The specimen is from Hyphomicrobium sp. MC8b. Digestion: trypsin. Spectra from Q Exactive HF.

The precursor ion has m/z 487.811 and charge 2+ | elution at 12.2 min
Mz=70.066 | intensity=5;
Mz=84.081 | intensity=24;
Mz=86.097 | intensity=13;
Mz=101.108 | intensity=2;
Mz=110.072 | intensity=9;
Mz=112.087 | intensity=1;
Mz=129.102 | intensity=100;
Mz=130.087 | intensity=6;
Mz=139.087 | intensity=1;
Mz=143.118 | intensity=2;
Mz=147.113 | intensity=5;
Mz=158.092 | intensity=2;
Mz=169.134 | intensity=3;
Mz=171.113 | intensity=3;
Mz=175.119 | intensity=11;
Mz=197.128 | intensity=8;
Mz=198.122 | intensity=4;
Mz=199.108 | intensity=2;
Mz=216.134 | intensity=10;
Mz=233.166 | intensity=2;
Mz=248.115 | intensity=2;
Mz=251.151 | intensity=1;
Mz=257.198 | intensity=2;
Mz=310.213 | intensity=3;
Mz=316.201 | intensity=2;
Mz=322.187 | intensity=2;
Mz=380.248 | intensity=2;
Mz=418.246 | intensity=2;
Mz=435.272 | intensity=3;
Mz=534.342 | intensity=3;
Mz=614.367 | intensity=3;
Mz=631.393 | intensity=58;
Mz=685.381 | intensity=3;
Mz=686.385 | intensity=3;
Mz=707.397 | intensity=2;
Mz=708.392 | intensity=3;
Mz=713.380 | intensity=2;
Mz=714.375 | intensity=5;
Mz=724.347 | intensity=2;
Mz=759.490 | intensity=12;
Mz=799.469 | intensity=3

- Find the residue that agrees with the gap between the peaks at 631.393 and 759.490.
  The gap amounts to 128.097; the matching residue is lysine (K) at residue mass 128.095.

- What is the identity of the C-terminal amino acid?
  Arginine (R)

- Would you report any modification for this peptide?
  No, nothing to report.

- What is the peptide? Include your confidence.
  SKKPVIFR - 0.98

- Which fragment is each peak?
  y1 (175.119), y2 (322.187), y3 (435.272), y4 (534.342), y5 (631.393), y5^2 (316.201), y6 (759.490), y6^2 (380.248), b2 (216.134), y1-NH3 (158.092), y3-NH3 (418.246), y5-NH3 (614.367), b2-H2O (198.122), b2-NH3 (199.108), internal PVI (310.213), P immonium (70.066), K-NH3 immonium (84.081), L/I immonium (86.097), K immonium (101.108), R-NH3 immonium (112.087)

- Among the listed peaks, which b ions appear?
  b2.